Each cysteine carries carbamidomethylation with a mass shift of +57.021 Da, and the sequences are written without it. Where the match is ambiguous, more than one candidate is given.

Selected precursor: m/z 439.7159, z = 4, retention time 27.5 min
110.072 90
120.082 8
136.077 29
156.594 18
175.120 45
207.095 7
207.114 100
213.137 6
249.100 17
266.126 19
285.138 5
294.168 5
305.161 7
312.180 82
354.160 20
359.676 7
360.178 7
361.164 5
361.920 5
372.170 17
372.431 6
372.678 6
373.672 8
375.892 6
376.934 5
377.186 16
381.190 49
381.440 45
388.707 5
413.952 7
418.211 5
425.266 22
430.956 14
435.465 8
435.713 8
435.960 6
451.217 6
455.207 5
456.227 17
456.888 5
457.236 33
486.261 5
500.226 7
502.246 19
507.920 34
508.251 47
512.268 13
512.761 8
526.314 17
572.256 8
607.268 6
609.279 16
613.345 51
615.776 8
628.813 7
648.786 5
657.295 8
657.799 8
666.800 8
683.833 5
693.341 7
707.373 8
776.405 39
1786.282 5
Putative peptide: SFHQSQQHYSTLHR
Confidence: 0.99
Modifications: none | Molecular formula: C76H110N26O23 | Calculated monoisotopic mass: 1754.8237 Da | Precursor mass error: +6.1 ppm | Matched intensity: 80% | Bond coverage: 10 of 13 | Source protein: Calcium homeostasis modulator protein 5 (CALHM5, Q8N5C1)
Assigned peaks: 175.120 (y1 +R), 312.180 (y2 +H), 156.594 (y2^2+), 425.266 (y3 +L), 213.137 (y3^2+), 526.314 (y4 +T), 613.345 (y5 +S), 776.405 (y6 +Y), 388.707 (y6^2+), 457.236 (y7^2+ +H), 305.161 (y7^3+), 628.813 (y10^2+ +SQQ), 507.920 (y12^3+ +HQ), 381.190 (y12^4+), 372.170 (b3 +SFH), 500.226 (b4 +Q), 572.256 (b9^2+), 615.776 (b10^2+ +S), 294.168 (y2-H2O), 512.268 (y8-H2O^2+), 512.761 (y8-NH3^2+), 683.833 (y11-H2O^2+), 354.160 (b3-H2O), 607.268 (b10-NH3^2+), 657.295 (b11-H2O^2+), 207.114 (a2), 435.465 (parent-NH3^4+), 266.126 (internal-HQ), 285.138 (internal-FH), 110.072 (immonium H), 120.082 (immonium F), 136.077 (immonium Y), 381.440 (y12^4+ iso1), 435.713 (parent-NH3^4+ iso1), 435.960 (parent-NH3^4+ iso2), 508.251 (y12^3+ iso1), 657.799 (b11-H2O^2+ iso1)

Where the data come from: The sample originates from Homo sapiens. For these spectra the fragmentation method was HCD.